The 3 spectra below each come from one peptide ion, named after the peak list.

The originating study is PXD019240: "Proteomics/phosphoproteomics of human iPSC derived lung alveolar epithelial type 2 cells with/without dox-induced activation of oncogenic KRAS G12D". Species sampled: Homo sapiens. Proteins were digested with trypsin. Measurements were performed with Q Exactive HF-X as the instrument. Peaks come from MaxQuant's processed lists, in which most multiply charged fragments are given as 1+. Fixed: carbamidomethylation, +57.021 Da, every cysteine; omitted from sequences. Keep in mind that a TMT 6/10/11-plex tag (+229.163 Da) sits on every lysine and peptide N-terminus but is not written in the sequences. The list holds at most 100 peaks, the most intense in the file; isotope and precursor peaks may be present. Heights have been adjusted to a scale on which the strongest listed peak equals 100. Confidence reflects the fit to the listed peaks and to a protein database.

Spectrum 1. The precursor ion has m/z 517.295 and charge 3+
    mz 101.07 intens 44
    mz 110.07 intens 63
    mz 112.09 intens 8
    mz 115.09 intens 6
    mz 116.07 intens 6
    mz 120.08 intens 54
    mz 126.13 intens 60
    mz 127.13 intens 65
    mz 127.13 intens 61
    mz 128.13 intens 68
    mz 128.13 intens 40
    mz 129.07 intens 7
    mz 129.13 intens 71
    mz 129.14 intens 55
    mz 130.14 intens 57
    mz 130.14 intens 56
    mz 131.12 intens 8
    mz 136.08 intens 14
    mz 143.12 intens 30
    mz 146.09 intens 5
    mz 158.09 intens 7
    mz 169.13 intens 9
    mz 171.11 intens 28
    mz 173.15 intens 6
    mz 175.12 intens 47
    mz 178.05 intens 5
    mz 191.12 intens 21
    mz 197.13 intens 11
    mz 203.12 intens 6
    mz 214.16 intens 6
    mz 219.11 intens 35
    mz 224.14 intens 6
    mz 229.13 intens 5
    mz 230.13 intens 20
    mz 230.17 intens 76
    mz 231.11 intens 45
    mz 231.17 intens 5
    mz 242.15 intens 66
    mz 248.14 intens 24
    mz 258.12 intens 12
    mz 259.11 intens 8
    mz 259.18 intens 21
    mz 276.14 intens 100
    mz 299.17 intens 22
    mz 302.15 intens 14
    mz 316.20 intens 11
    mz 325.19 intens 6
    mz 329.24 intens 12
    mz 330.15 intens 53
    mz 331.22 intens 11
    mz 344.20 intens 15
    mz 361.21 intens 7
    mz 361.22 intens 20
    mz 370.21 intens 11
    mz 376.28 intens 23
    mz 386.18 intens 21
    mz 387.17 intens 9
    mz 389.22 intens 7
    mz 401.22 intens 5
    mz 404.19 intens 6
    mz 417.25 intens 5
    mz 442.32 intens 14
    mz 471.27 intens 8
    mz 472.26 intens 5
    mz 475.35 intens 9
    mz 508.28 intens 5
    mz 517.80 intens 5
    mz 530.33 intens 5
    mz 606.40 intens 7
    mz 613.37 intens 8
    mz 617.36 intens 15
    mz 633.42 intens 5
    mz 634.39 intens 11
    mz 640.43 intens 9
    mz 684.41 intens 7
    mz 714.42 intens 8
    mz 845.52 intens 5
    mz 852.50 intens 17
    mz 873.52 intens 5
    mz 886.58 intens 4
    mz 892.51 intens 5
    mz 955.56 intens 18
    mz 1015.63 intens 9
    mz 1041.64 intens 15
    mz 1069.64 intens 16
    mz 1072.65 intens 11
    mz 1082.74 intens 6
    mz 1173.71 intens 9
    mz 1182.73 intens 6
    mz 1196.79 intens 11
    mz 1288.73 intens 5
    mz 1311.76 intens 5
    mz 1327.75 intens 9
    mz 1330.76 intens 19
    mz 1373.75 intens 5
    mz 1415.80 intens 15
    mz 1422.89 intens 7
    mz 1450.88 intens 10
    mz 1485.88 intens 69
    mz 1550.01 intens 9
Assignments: y1 +R = 175.12, y3 +IE = 417.25, y4 +L = 530.33, b1 +T = 331.22, b3 +FR = 634.39, b6 +PAA = 873.52, y1-NH3 = 158.09, y5-CH4SO = 613.37, y6-CH4SO = 684.41, y7-H2O 2+ = 401.22, y8-CH4SO = 852.50, b3-NH3 = 617.36, b4-NH3 = 714.42, b8-CH4SO = 1069.64, b9-CH4SO = 1182.73, b10-CH4SO = 1311.76, a3 = 606.40, a6 = 845.52, Imm-R-NH3 = 112.09, Imm-F = 120.08, intact tag = 230.17, tag reporter = 126.13, tag reporter = 127.13, tag reporter = 127.13, tag reporter = 128.13, tag reporter = 128.13, tag reporter = 129.13, tag reporter = 129.14, tag reporter = 130.14, tag reporter = 130.14, intact tag 13C = 231.17
ID: TFRPAAM[+15.9949]LIER
ID confidence: strong

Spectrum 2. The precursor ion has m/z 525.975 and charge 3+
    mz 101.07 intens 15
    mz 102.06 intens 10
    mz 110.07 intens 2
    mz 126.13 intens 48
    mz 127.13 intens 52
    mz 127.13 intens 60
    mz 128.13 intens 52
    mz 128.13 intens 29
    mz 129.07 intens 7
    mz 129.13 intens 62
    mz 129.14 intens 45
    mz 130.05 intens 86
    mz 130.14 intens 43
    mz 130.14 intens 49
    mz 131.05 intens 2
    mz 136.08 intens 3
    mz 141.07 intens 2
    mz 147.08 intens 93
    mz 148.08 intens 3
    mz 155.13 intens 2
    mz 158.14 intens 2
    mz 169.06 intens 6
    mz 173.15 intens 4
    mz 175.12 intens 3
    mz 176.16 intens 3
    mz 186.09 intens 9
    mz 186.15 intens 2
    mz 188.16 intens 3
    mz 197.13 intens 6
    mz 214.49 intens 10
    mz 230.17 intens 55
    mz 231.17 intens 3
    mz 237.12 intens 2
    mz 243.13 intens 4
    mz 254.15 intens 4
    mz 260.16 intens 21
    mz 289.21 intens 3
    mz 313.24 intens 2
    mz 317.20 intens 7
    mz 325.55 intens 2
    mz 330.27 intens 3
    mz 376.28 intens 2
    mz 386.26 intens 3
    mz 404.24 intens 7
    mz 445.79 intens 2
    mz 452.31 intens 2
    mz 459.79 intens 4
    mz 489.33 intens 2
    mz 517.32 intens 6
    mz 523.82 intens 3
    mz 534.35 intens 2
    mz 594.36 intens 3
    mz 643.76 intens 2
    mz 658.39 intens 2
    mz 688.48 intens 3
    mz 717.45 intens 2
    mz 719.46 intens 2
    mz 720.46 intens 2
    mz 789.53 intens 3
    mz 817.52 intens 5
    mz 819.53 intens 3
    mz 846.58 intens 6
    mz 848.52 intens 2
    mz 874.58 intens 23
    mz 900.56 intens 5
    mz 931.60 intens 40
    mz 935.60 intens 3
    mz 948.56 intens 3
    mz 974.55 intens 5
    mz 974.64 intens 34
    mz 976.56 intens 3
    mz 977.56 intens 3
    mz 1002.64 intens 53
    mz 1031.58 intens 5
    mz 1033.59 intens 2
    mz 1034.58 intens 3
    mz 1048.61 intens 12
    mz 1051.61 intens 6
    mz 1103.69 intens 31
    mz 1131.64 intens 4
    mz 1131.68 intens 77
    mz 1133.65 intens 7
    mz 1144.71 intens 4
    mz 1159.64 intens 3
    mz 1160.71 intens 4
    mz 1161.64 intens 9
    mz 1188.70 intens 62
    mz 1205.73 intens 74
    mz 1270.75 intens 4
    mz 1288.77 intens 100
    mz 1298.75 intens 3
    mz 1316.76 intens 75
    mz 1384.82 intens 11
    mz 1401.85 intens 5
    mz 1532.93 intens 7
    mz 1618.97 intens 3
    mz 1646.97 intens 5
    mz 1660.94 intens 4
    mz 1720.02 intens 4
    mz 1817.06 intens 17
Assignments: y1 +Q = 147.08, y2 +L = 260.16, b1 +S = 317.20, b2 +S = 404.24, b3 +L = 517.32, b4 +K = 874.58, b5 +G = 931.60, b6 +A = 1002.64, b7 +E = 1131.68, b8 +G = 1188.70, b9 +Q = 1316.76, y1-H2O = 129.07, y2-NH3 = 243.13, b9-H2O = 1298.75, a1 = 289.21, a3 = 489.33, a4 = 846.58, a6 = 974.64, a7 = 1103.69, a8 = 1160.71, a9 = 1288.77, int(GQ) = 186.09, Imm-Q = 101.07, Imm-E = 102.06, intact tag = 230.17, tag reporter = 126.13, tag reporter = 127.13, tag reporter = 127.13, tag reporter = 128.13, tag reporter = 128.13, tag reporter = 129.13, tag reporter = 129.14, tag reporter = 130.14, tag reporter = 130.14, y1 13C = 148.08, intact tag 13C = 231.17
ID: SSLKGAEGQLQ
ID confidence: very strong

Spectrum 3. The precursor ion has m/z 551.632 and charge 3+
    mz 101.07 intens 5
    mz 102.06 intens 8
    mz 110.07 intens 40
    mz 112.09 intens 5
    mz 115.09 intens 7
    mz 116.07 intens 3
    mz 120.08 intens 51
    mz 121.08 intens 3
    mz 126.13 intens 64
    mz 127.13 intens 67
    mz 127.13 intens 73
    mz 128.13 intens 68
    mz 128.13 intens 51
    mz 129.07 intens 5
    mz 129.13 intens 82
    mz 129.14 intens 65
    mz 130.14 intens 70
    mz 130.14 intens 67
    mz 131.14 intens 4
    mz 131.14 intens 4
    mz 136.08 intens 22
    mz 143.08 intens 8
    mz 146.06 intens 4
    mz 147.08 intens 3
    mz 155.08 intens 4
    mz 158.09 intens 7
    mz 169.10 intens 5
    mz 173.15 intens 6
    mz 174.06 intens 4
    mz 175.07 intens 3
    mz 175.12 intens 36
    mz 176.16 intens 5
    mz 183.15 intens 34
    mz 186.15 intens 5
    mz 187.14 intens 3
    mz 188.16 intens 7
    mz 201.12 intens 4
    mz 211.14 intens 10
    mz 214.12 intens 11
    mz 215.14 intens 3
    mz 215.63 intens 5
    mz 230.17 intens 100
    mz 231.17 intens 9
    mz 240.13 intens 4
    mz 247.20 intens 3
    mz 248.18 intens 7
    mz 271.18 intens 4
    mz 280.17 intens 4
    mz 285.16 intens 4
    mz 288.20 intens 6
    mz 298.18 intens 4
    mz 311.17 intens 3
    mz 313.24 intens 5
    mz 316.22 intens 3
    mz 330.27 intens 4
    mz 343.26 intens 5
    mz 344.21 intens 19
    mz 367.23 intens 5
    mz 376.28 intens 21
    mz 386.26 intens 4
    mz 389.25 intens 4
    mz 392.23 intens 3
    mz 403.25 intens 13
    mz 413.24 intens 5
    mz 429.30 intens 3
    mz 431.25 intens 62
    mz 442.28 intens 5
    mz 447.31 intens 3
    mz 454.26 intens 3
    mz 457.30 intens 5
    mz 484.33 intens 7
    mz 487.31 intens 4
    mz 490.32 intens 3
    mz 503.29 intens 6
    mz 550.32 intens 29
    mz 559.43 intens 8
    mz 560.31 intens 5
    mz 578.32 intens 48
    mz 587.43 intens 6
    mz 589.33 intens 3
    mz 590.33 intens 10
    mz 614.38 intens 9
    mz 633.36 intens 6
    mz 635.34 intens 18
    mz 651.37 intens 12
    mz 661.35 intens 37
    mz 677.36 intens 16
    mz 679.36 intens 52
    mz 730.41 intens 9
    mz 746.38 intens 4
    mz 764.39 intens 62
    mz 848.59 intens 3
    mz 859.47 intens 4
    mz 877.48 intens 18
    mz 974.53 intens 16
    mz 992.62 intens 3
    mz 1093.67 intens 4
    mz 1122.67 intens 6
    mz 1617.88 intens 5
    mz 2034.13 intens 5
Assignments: y1 +R = 175.12, y2 +I = 288.20, y3 +T = 389.25, y4 +N = 503.29, y5 +S = 590.33, y6 +S = 677.36, y7 +S = 764.39, y8 +L = 877.48, y9 +P = 974.53, b1 +N = 344.21, b2 +S = 431.25, b3 +F = 578.32, b4 +T = 679.36, y1-NH3 = 158.09, y2-NH3 = 271.18, y7-H2O = 746.38, y8-H2O = 859.47, b2-H2O = 413.24, b3-H2O = 560.31, b4-H2O = 661.35, a1 = 316.22, a2 = 403.25, a4 = 651.37, int(SS-CO) = 147.08, int(SS) = 175.07, int(PL-CO) = 183.15, int(TI-CO) = 187.14, int(LS) = 201.12, int(PL) = 211.14, int(TI) = 215.14, int(PLS-H2O) = 280.17, int(PLS) = 298.18, Imm-R-NH3 = 112.09, Imm-F = 120.08, intact tag = 230.17, tag reporter = 126.13, tag reporter = 127.13, tag reporter = 127.13, tag reporter = 128.13, tag reporter = 128.13, tag reporter = 129.13, tag reporter = 129.14, tag reporter = 130.14, tag reporter = 130.14, tag reporter = 131.14, tag reporter = 131.14, Imm-F 13C = 121.08, intact tag 13C = 231.17
ID: NSFTPLSSSNTIR
ID confidence: very strong